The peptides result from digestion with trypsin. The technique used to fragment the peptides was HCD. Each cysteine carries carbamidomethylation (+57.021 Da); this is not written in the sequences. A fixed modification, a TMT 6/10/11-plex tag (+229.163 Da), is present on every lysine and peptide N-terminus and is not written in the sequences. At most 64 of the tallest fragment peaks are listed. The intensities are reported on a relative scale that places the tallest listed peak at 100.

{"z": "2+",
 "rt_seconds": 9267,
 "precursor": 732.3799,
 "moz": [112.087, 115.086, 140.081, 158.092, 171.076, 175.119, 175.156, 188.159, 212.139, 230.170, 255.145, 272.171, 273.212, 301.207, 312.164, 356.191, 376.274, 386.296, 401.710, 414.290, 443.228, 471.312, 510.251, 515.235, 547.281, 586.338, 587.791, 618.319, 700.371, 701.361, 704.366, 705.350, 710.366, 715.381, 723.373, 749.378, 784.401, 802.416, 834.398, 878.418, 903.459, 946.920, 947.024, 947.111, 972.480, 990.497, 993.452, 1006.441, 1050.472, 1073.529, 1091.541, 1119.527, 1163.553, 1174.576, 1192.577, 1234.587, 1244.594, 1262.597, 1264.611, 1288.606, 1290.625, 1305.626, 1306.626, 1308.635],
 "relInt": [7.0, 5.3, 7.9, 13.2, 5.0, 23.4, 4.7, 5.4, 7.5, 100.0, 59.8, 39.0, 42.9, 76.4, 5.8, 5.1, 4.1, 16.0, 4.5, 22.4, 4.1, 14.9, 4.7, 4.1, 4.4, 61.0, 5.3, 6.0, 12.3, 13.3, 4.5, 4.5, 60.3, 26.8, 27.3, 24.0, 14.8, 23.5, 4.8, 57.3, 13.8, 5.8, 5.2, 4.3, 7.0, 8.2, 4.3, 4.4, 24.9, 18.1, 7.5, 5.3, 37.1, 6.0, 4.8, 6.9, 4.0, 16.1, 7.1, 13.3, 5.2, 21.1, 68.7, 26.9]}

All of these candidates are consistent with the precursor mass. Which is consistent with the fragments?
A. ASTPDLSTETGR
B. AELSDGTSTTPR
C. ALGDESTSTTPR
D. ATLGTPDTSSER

C; ALGDESTSTTPR.

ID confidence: very high, 99%
Explained peaks: 112.087 -> imm R-NH3 | 158.092 -> y1-NH3 | 175.119 -> y1 | 230.170 -> whole tag | 255.145 -> y2-NH3 | 272.171 -> y2 | 273.212 -> a1 | 301.207 -> b1 | 356.191 -> y3-NH3 | 386.296 -> a2 | 414.290 -> b2 | 471.312 -> b3 | 586.338 -> b4 | 715.381 -> b5 | 723.373 -> prec-H2O++ | 749.378 -> y7 | 784.401 -> b6-H2O | 802.416 -> b6 | 878.418 -> y8 | 903.459 -> b7 | 972.480 -> b8-H2O | 990.497 -> b8 | 993.452 -> y9 | 1050.472 -> y10 | 1073.529 -> b9-H2O | 1091.541 -> b9 | 1163.553 -> y11 | 1174.576 -> b10-H2O | 1192.577 -> b10